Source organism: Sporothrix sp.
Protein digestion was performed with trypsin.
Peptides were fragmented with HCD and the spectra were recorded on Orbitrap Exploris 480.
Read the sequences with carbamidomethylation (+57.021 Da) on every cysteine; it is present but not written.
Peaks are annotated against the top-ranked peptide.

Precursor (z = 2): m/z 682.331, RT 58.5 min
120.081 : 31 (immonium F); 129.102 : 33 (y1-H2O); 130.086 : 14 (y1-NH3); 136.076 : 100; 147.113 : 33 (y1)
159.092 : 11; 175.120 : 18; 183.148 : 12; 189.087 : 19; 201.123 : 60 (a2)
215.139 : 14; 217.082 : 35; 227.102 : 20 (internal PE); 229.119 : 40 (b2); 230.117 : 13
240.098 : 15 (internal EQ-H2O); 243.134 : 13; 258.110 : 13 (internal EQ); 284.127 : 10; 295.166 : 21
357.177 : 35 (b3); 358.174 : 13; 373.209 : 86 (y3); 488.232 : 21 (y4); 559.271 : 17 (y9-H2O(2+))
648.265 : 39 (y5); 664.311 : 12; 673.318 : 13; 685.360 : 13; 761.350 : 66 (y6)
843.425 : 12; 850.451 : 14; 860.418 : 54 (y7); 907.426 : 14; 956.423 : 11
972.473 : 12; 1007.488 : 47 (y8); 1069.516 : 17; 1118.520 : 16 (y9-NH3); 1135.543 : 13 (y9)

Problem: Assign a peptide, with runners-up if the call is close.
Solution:
#1 VEQFVLCDPEK [near certain]

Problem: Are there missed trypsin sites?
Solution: No.

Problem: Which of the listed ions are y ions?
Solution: y1, y3, y4, y5, y6, y7, y8 and y9.

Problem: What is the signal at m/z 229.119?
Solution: At m/z 229.119: b2, corresponding to the first 2 residues (VE), charge 1+.